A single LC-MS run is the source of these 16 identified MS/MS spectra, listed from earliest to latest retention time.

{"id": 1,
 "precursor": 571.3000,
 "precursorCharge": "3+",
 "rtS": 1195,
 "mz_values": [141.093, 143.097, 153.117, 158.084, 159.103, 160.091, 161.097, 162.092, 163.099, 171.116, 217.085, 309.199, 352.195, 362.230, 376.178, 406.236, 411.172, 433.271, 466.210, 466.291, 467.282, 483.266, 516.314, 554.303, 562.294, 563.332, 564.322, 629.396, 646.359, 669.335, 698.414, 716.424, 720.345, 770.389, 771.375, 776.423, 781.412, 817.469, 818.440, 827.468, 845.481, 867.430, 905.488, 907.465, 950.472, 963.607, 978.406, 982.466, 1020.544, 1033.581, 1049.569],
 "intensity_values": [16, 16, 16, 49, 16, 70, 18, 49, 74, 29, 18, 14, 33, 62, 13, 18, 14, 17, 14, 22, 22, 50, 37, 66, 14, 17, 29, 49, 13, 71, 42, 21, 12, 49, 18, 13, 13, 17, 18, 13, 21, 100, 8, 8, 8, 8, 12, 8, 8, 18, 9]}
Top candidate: [+304.2054]-GPGLSEPTDAGGPPR
Est. probability: 0.99
Runners-up: -
Calculated mass: 1710.8844 Da
Bonds covered: 9 of 14
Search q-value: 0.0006
Protein match: EGF-like domain-containing protein (SCARF2, A0ABI8A530)
Peak annotations:
483.266: y(5)
554.303: y(6)
669.335: y(7)
770.389: y(8)
867.430: y(9)
362.230: b(1)
516.314: b(3)
629.396: b(4)
716.424: b(5)
845.481: b(6)
352.195: y(3)-NH3
698.414: b(5)-H2O
827.468: b(6)-H2O
817.469: a(6)

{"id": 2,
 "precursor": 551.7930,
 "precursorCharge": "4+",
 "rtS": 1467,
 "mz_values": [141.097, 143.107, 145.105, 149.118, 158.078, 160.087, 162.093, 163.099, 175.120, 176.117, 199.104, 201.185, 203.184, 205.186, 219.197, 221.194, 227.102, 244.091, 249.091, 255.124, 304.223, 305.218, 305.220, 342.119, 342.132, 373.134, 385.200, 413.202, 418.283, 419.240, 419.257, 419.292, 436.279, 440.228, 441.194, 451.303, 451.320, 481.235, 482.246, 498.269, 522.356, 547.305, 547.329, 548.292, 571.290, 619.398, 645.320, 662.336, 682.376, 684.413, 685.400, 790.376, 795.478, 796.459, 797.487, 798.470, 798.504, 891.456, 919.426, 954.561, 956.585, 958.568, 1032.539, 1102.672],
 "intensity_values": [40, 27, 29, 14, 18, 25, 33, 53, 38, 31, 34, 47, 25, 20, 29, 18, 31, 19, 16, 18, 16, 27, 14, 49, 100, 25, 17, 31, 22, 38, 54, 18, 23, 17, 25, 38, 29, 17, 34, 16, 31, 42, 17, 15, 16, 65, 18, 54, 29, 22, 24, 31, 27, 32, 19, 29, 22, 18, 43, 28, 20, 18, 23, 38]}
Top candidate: [+304.2054]-NQNQELPEDVNPAK[+304.2054]
Est. probability: 0.90
Runners-up: -
Calculated mass: 2203.1694 Da
Bonds covered: 5 of 13
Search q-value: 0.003
Protein match: HP domain-containing protein (AVIL, A0ABI7X9F4)
Peak annotations:
451.320: y(1)
522.356: y(2)
619.398: y(3)
419.257: b(1)
547.305: b(2)

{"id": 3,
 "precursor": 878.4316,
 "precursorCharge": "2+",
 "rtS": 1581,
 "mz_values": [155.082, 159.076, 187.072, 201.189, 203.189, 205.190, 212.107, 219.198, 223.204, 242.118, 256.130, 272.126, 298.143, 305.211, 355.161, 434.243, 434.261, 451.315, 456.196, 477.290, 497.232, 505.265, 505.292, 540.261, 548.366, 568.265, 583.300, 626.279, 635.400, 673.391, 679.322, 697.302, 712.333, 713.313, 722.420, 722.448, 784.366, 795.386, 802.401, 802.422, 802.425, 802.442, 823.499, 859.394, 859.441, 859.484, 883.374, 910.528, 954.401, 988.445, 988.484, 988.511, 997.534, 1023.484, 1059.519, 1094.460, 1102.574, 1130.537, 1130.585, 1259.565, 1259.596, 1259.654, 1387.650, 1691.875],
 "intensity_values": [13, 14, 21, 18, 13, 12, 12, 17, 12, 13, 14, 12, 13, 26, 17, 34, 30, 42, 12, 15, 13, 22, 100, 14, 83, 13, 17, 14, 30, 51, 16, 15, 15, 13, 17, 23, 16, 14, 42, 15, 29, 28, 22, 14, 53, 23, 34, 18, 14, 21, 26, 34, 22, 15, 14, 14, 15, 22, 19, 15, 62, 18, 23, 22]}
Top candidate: [+304.2054]-YDEM[+15.9949]VESMK[+304.2054]
Est. probability: 0.85
Runners-up: -
Calculated mass: 1754.8680 Da
Bonds covered: 4 of 8
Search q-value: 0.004
Protein match: 14-3-3 domain-containing protein (YWHAE, A0ABI8AMK1)
Peak annotations:
451.315: y(1)
583.300: b(2)
712.333: b(3)
859.394: b(4)
795.386: b(4)-CH4SO
305.211: whole tag

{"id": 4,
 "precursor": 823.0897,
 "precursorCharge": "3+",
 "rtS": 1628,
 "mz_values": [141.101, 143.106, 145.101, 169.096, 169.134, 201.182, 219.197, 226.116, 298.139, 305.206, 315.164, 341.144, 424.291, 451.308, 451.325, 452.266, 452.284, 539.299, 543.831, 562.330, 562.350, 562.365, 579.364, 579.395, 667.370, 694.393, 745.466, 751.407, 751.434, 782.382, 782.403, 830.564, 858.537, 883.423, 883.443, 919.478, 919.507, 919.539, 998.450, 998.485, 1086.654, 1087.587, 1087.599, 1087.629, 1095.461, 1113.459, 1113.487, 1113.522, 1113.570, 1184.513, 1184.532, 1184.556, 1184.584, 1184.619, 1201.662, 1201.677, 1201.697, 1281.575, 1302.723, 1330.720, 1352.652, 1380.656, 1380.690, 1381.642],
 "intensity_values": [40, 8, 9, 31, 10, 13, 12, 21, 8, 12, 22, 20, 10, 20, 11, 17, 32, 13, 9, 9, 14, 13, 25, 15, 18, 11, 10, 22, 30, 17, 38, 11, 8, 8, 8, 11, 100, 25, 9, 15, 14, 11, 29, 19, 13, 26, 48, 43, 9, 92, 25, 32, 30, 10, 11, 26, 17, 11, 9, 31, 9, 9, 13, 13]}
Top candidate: [+304.2054]-FSQDTDDAPVPAPAGDQK[+304.2054]
Est. probability: 0.99
Runners-up: -
Calculated mass: 2466.2488 Da
Bonds covered: 13 of 17
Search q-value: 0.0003
Protein match: Nucleobindin-1 (NUCB1, A0ABI8A8I7)
Peak annotations:
451.325: y(1)
694.393: y(3)
751.434: y(4)
919.507: y(6)
1087.599: y(8)
452.284: b(1)
667.370: b(3)
782.403: b(4)
883.443: b(5)
998.485: b(6)
1113.487: b(7)
1184.532: b(8)
1281.575: b(9)
1380.656: b(10)
562.350: y(2)-NH3
424.291: a(1)
1352.652: a(10)
226.116: int PAG
341.144: int PAGD

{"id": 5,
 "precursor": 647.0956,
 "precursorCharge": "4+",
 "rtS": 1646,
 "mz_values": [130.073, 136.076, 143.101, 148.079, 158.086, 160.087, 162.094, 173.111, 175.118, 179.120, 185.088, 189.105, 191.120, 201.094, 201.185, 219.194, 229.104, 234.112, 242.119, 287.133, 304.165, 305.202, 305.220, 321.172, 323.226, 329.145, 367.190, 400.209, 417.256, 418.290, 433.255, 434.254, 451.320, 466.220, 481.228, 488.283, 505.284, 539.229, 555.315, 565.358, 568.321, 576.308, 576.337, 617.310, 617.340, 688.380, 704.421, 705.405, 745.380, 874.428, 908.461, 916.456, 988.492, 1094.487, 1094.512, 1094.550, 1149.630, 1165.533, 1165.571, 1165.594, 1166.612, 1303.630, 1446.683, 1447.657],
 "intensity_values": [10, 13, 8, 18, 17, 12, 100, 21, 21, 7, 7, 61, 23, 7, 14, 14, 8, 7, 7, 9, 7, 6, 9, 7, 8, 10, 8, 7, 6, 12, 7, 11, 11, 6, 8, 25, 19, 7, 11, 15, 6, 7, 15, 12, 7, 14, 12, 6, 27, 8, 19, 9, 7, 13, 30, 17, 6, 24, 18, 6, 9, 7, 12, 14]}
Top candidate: [+304.2054]-EAATSSTGTALPQPMTTAGGK[+304.2054]
Est. probability: 0.90
Runners-up: -
Calculated mass: 2584.3628 Da
Bonds covered: 5 of 20
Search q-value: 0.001
Protein match: NEDD1 gamma-tubulin ring complex targeting factor (NEDD1, A0ABI7XM63)
Peak annotations:
451.320: y(1)
565.358: y(3)
434.254: b(1)
505.284: b(2)
576.337: b(3)

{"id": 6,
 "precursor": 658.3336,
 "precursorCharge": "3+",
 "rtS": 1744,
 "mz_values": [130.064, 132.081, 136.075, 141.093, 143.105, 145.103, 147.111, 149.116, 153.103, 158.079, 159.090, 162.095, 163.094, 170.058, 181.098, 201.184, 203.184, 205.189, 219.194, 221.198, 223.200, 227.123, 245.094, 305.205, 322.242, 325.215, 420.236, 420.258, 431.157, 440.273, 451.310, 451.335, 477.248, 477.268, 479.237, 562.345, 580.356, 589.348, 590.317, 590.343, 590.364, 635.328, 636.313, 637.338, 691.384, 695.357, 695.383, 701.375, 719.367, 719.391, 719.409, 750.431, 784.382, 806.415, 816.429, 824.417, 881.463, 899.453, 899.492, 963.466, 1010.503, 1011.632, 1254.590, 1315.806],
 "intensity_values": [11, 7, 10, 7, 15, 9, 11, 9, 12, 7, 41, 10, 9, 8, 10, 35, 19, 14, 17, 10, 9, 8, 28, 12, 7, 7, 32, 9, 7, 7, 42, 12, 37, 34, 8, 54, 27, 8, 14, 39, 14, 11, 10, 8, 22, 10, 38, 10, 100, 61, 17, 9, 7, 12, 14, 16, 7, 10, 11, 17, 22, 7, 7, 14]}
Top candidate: [+304.2054]-DGIEPM[+15.9949]WEDEK[+304.2054]
Est. probability: 0.90
Runners-up: -
Calculated mass: 1971.9709 Da
Bonds covered: 10 of 10
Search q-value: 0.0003
Protein match: Eukaryotic translation initiation factor 4E (EIF4E, A0ABI8A062)
Peak annotations:
451.310: y(1)
580.356: y(2)
695.383: y(3)
824.417: y(4)
1010.503: y(5)
1254.590: y(7)
420.236: b(1)
477.268: b(2)
590.343: b(3)
719.391: b(4)
816.429: b(5)
963.466: b(6)
806.415: y(4)-H2O
701.375: b(4)-H2O
562.345: a(3)
691.384: a(4)
245.094: int PM[+15.9949]
159.090: W immonium

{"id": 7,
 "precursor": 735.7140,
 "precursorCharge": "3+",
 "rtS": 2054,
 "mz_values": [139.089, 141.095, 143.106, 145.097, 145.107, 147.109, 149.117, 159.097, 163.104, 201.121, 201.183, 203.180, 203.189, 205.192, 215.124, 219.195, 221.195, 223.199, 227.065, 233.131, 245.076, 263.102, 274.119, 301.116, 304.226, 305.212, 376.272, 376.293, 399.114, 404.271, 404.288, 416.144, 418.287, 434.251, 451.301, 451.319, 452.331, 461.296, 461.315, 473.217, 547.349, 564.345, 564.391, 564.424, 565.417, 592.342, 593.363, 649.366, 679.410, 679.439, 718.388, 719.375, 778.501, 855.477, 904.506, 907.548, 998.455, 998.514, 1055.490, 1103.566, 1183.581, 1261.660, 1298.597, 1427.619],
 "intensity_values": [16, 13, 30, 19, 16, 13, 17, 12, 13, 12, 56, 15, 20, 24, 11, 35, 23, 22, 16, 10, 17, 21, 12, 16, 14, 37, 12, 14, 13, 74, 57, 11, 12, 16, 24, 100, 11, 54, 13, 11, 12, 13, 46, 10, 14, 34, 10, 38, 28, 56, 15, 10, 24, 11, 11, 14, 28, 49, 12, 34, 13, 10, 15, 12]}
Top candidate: [+304.2054]-VGMGSFDGQDEVDIK[+304.2054]
Est. probability: 0.99
Runners-up: -
Calculated mass: 2204.1245 Da
Bonds covered: 10 of 14
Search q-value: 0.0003
Protein match: Alpha-ketoglutarate-dependent dioxygenase FTO (FTO, A0ABI7W0K1)
Peak annotations:
451.319: y(1)
564.391: y(2)
679.439: y(3)
778.501: y(4)
907.548: y(5)
404.288: b(1)
461.296: b(2)
592.342: b(3)
649.366: b(4)
1183.581: b(9)
1298.597: b(10)
1427.619: b(11)
718.388: b(5)-H2O
376.293: a(1)
564.345: a(3)
301.116: int DGQ
416.144: int DGQD
305.212: whole tag

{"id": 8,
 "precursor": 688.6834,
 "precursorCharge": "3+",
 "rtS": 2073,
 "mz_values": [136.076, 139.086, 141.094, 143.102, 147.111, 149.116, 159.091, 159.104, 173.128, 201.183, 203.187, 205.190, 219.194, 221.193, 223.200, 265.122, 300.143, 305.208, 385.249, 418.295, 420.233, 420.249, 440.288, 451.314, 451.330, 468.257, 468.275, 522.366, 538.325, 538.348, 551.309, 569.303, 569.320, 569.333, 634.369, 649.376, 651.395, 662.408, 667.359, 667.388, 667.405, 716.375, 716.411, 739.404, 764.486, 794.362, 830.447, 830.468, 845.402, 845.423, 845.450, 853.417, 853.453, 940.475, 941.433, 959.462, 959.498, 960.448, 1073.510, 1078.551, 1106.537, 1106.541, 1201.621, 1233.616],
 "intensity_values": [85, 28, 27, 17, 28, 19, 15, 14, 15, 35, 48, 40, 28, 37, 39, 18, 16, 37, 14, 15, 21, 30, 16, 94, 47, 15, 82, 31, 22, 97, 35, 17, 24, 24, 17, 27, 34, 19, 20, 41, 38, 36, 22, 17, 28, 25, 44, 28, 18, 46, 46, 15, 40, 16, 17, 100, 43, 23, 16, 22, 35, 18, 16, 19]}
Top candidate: [+304.2054]-YTFENFQYESK[+304.2054]
Est. probability: 0.99
Runners-up: -
Calculated mass: 2063.0461 Da
Bonds covered: 10 of 10
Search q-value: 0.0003
Protein match: Myozenin 2 (MYOZ2, A0ABI7XLX0)
Peak annotations:
451.314: y(1)
538.348: y(2)
667.388: y(3)
830.447: y(4)
468.275: b(1)
569.320: b(2)
716.375: b(3)
845.423: b(4)
959.462: b(5)
1106.541: b(6)
649.376: y(3)-H2O
1201.621: y(7)-H2O
551.309: b(2)-H2O
136.076: Y immonium
305.208: whole tag

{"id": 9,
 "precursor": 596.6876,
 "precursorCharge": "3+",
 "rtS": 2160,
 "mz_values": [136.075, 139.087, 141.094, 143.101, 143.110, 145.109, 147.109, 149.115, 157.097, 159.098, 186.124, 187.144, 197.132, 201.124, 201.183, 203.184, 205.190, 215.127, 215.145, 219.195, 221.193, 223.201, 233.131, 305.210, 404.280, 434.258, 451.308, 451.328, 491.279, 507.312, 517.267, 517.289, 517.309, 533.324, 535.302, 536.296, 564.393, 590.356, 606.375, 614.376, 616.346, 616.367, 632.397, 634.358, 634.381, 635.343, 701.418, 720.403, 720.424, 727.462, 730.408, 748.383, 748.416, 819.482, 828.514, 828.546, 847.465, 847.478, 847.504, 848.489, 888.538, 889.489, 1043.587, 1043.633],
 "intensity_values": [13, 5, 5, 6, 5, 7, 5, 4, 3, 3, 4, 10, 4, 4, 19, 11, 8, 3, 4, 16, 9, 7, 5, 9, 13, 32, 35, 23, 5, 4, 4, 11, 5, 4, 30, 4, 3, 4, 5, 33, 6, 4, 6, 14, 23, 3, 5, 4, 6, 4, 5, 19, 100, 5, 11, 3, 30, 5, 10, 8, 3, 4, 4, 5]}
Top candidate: [+304.2054]-ETVNVITLYK[+304.2054]
Est. probability: 0.90
Runners-up: -
Calculated mass: 1787.0654 Da
Bonds covered: 8 of 9
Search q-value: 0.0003
Protein match: UEV domain-containing protein (TSG101, A0ABI7YGP3)
Peak annotations:
614.376: y(2)
727.462: y(3)
828.514: y(4)
434.258: b(1)
535.302: b(2)
634.381: b(3)
748.416: b(4)
847.478: b(5)
517.289: b(2)-H2O
616.367: b(3)-H2O
730.408: b(4)-H2O
1043.587: b(7)-H2O
507.312: a(2)
606.375: a(3)
720.424: a(4)
819.482: a(5)
201.124: int TV
136.075: Y immonium

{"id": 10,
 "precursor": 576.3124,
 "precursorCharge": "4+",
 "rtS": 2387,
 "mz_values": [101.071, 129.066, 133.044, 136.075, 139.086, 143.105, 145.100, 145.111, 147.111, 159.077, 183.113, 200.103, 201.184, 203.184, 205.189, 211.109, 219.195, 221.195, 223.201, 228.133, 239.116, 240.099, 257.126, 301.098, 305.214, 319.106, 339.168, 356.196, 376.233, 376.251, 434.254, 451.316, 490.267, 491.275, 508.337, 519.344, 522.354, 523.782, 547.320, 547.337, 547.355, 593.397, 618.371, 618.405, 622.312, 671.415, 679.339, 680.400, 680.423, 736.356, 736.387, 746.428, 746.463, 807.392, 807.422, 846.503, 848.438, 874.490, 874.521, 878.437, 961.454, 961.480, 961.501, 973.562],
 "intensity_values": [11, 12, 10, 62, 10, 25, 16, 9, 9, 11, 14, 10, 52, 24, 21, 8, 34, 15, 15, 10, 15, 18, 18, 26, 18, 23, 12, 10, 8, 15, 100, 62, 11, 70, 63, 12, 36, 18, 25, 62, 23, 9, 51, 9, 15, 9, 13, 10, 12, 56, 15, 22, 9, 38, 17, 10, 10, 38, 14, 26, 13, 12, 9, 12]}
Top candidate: [+304.2054]-ADMGGAATIC[+57.0215]SAIVSAAK[+304.2054]
Est. probability: 0.99
Runners-up: -
Calculated mass: 2301.2282 Da
Bonds covered: 11 of 17
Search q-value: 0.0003
Protein match: Cytosol aminopeptidase (LAP3, A0ABI7ZES9)
Peak annotations:
451.316: y(1)
522.354: y(2)
593.397: y(3)
680.423: y(4)
376.251: b(1)
491.275: b(2)
622.312: b(3)
679.339: b(4)
736.356: b(5)
807.392: b(6)
878.437: b(7)
961.480: b(8)-H2O
200.103: int GAA
257.126: int GGAA
301.098: int C[+57.0215]SA-H2O
319.106: int C[+57.0215]SA
133.044: C(cam) immonium
305.214: whole tag
Likely co-fragmented peptide: [+304.2054]-ELAQQVQQVADDYGK[+304.2054] (4+, m/z 575.81): y(2) 508.337, b(2) 547.337, b(3) 618.371, b(4) 746.428, b(5) 874.490, b(6) 973.562

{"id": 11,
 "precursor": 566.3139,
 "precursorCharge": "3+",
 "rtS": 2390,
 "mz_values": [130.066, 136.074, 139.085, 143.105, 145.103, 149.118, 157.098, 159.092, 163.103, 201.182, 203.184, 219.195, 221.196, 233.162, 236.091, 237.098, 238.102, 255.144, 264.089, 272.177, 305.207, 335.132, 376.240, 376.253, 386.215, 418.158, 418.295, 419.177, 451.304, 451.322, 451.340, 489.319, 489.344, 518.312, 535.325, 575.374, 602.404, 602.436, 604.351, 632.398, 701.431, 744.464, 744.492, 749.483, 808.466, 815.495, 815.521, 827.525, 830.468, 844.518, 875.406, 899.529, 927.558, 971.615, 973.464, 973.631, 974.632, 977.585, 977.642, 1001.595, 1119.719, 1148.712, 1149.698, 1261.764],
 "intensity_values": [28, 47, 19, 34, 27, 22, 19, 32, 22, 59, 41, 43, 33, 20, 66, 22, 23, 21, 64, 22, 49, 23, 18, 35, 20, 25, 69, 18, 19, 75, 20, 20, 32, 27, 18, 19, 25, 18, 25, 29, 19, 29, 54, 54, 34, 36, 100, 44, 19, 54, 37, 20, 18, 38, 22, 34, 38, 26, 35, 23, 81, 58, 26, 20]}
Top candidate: [+304.2054]-IPLPPSWTDNPR
Est. probability: 0.90
Runners-up: -
Calculated mass: 1695.9251 Da
Bonds covered: 4 of 11
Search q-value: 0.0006
Protein match: Ankyrin 1 (ANK1, A0ABI8A0S6)
Peak annotations:
272.177: y(2)
386.215: y(3)
875.406: y(7)
418.295: b(1)
255.144: y(2)-NH3
159.092: W immonium

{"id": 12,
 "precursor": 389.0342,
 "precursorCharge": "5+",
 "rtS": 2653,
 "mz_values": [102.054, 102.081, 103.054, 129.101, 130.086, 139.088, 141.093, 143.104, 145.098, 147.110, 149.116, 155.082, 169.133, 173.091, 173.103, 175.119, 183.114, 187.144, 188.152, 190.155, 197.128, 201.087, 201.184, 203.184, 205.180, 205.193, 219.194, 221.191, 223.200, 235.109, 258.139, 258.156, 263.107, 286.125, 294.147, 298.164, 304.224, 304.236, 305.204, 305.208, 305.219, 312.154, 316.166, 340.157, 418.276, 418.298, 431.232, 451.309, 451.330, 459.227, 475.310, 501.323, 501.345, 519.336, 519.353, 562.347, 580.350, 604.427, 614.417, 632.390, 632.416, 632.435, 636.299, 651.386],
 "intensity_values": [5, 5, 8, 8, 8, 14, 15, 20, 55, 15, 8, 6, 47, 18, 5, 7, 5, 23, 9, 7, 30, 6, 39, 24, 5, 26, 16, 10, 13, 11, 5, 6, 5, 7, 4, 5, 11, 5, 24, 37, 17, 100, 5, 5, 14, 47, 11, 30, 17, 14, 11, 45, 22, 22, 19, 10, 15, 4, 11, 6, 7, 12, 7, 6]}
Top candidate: [+304.2054]-ITLPVDFVTAEK[+304.2054]
Est. probability: 0.90
Runners-up: -
Calculated mass: 1940.1444 Da
Bonds covered: 5 of 11
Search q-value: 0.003
Protein match: Phosphoglycerate kinase (PGK1, A0ABI7VS88)
Peak annotations:
451.309: y(1)
580.350: y(2)
651.386: y(3)
519.336: b(2)
632.416: b(3)
562.347: y(2)-H2O
501.323: b(2)-H2O
604.427: a(3)
102.054: E immonium
305.208: whole tag

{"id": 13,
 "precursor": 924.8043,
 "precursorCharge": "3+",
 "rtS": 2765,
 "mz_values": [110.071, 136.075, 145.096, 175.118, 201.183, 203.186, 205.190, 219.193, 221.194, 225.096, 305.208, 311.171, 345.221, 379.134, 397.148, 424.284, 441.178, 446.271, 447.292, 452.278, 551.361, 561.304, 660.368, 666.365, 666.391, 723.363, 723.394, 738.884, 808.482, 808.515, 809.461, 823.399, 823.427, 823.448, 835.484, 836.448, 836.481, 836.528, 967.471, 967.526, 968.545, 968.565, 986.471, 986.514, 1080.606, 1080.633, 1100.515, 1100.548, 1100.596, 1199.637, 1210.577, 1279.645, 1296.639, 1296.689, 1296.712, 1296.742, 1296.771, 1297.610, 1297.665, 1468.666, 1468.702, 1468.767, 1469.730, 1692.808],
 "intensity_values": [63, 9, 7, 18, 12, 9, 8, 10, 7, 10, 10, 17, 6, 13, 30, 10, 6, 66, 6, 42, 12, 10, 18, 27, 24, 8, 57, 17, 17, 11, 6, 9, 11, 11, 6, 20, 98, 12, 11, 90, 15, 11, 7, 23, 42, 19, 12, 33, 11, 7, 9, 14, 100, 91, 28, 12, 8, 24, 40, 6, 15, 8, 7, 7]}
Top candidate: [+304.2054]-FVDGLMIHSGDPVNYYVDTAVR
Est. probability: 0.99
Runners-up: -
Calculated mass: 2771.3896 Da
Bonds covered: 16 of 21
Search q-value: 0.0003
Protein match: Small ribosomal subunit protein uS3 (RPS3, A0ABI7ZXA7)
Peak annotations:
175.118: y(1)
345.221: y(3)
446.271: y(4)
561.304: y(5)
660.368: y(6)
823.427: y(7)
986.514: y(8)
1100.548: y(9)
1296.639: y(11)
1468.702: y(13)
1692.808: y(15)
452.278: b(1)
666.365: b(3)
723.394: b(4)
836.481: b(5)
967.526: b(6)
1080.606: b(7)
738.884: b(11)++
1279.645: y(11)-NH3
1199.637: b(8)-H2O
424.284: a(1)
808.482: a(5)
225.096: int HS
311.171: int PVN
397.148: int HSGD
441.178: int NYY
110.071: H immonium
136.075: Y immonium

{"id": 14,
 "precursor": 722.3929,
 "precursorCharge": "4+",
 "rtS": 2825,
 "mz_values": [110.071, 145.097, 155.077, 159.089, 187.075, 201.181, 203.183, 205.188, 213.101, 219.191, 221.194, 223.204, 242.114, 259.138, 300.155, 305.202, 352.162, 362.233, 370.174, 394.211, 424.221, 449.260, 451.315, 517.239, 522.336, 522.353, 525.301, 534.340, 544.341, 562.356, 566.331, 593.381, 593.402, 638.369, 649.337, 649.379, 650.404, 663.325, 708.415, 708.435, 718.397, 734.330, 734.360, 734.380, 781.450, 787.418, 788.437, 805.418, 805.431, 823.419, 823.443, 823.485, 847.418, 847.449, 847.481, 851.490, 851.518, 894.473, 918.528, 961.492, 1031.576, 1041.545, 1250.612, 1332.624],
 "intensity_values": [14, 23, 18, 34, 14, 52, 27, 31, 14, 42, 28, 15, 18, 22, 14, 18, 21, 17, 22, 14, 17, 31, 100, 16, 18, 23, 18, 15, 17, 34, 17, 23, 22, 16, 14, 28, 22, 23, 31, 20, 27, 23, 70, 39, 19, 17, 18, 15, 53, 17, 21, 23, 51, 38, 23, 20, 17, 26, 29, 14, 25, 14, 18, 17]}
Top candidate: [+304.2054]-GSLSSSLQEGLIPGSQFWDAAK[+304.2054]
Est. probability: 0.90
Runners-up: -
Calculated mass: 2885.5384 Da
Bonds covered: 9 of 21
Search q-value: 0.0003
Protein match: DNA mismatch repair protein (MSH6, A0ABI7X665)
Peak annotations:
451.315: y(1)
522.353: y(2)
708.415: y(4)
847.449: y(13)++
362.233: b(1)
449.260: b(2)
562.356: b(3)
649.379: b(4)
823.443: b(6)
544.341: b(3)-H2O
718.397: b(5)-H2O
805.431: b(6)-H2O
918.528: b(7)-H2O
242.114: int PGS
300.155: int EGL
517.239: int PGSQF
159.089: W immonium

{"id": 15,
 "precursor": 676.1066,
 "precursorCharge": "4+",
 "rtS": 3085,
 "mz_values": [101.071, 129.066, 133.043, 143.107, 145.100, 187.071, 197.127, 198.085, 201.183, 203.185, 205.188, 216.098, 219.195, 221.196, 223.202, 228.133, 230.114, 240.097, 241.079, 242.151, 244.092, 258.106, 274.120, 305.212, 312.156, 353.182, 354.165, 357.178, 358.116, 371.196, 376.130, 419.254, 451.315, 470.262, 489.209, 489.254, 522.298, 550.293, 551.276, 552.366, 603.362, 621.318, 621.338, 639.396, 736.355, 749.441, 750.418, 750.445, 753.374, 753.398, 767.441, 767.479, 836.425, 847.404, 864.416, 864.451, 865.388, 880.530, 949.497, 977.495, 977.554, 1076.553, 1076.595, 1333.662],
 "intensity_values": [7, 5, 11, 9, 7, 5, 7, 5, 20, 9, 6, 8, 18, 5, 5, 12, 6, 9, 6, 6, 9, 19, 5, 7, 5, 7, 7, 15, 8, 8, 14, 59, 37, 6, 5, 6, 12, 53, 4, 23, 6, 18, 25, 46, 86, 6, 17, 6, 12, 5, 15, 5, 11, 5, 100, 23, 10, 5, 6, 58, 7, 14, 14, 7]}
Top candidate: [+304.2054]-NMADQIVQEIC[+57.0215]SQIQSTK[+304.2054]
Est. probability: 0.99
Runners-up: -
Calculated mass: 2700.4036 Da
Bonds covered: 13 of 17
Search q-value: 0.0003
Protein match: Transketolase (TKT, A0ABI7YVR3)
Peak annotations:
451.315: y(1)
552.366: y(2)
639.396: y(3)
767.441: y(4)
880.530: y(5)
419.254: b(1)
550.293: b(2)
621.338: b(3)
736.355: b(4)
864.416: b(5)
977.495: b(6)
1076.553: b(7)
1333.662: b(9)
749.441: y(4)-H2O
750.418: y(4)-NH3
522.298: a(2)
949.497: a(6)
187.071: int AD
198.085: int SQ-H2O
216.098: int SQ
228.133: int VQ
230.114: int QE-CO
240.097: int QE-H2O
244.092: int DQ
258.106: int QE
274.120: int IC[+57.0215]
470.262: int IVQE
489.209: int IC[+57.0215]SQ
101.071: Q immonium
133.043: C(cam) immonium
305.212: whole tag

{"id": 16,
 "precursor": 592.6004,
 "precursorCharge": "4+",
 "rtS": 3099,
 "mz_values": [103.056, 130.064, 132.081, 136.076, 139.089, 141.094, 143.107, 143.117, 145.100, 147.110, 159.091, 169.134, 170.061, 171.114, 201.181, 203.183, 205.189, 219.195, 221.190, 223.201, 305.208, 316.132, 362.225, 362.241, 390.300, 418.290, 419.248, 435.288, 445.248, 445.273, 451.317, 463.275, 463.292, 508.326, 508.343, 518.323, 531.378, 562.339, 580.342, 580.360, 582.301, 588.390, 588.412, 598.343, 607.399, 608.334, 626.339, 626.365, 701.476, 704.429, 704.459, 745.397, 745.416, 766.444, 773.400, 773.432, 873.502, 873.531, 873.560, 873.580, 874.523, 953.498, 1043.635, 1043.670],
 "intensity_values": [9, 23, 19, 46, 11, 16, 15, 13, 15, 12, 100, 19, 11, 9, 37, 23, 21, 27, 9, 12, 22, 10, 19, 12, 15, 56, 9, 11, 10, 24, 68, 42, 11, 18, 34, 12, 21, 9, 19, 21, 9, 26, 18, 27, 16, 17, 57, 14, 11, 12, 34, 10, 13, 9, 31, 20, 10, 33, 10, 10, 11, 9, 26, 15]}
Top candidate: [+304.2054]-ILGLGDLGVYGMGIPVGK[+304.2054]
Est. probability: 0.99
Runners-up: -
Calculated mass: 2366.3857 Da
Bonds covered: 10 of 17
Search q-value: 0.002
Protein match: Malic enzyme (ME2, A0ABI7XCF1)
Peak annotations:
451.317: y(1)
508.343: y(2)
607.399: y(3)
704.459: y(4)
418.290: b(1)
531.378: b(2)
588.412: b(3)
701.476: b(4)
873.531: b(6)
1043.635: b(8)
390.300: a(1)
136.076: Y immonium

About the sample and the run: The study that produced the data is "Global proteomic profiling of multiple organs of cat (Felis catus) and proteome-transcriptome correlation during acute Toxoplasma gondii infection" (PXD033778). organism=Felis catus. The sample: time: 7 days post-infection. Cleavage enzyme: trypsin. The instrument was TripleTOF 5600.